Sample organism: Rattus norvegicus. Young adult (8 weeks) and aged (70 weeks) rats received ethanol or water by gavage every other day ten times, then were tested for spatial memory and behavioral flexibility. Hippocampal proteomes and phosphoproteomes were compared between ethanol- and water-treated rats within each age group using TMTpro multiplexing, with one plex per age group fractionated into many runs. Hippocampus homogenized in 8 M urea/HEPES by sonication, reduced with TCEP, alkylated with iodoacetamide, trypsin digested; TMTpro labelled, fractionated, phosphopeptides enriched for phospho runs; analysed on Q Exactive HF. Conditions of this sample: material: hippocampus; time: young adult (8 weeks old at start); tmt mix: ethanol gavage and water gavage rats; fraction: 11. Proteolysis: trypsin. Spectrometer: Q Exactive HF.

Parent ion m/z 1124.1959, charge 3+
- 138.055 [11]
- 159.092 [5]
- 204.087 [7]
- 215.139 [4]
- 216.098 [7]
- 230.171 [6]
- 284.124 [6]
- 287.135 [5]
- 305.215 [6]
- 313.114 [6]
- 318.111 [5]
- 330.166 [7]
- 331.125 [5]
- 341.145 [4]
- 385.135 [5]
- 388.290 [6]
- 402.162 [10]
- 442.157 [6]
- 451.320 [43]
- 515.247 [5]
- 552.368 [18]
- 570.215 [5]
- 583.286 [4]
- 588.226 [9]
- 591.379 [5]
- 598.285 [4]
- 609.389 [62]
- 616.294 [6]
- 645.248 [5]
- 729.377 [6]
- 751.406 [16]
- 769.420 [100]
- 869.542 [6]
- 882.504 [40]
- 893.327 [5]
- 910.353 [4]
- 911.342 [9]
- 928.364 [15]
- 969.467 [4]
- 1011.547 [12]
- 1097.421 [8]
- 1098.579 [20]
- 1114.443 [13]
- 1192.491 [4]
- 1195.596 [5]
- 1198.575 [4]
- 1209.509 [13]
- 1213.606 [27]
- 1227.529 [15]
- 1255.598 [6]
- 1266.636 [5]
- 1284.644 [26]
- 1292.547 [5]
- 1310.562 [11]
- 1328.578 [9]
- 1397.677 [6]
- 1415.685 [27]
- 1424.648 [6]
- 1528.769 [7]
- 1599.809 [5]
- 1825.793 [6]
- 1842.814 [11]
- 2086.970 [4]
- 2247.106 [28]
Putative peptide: QSNEEGPGEWLTLDSQAIMADSEIC(cam)GTK(tmtpro)
Chance of being right: 99%
Mods: carbamidomethylation on C25 and a TMTpro tag on K28 | Formula: C135[13C]7H225N35[15N]2O53S2 | Source protein: Protein unc-13 homolog A (Unc13a, Q62768) | Protein positions: 87-114 | Precursor neutral mass: 3369.566 Da
Annotation:
Imm-W	159.09
internal LT	215.14
b2	216.10
internal EGP	284.12
internal SQA	287.14
whole tag	305.22
b3-NH3	313.11
internal MAD	318.11
internal TLD	330.17
internal SNE	331.13
internal EGPG	341.15
internal DSQA	402.16
b4-NH3	442.16
y1	451.32
y2	552.37
b5-H2O	570.22
internal PGEWL	583.29
b5	588.23
y3-H2O	591.38
y3	609.39
b6	645.25
y4-H2O	751.41
y4	769.42
y5	882.50
b9-H2O	910.35
b9-NH3	911.34
b9	928.36
y6	1011.55
b10-NH3	1097.42
y7	1098.58
b10	1114.44
y8-H2O	1195.60
b11-H2O	1209.51
y8	1213.61
b11	1227.53
y9-H2O	1266.64
y9	1284.64
b12-H2O	1310.56
b12	1328.58
y10-H2O	1397.68
y10	1415.69
y11	1528.77
y12	1599.81
b17-NH3	1825.79
b17	1842.81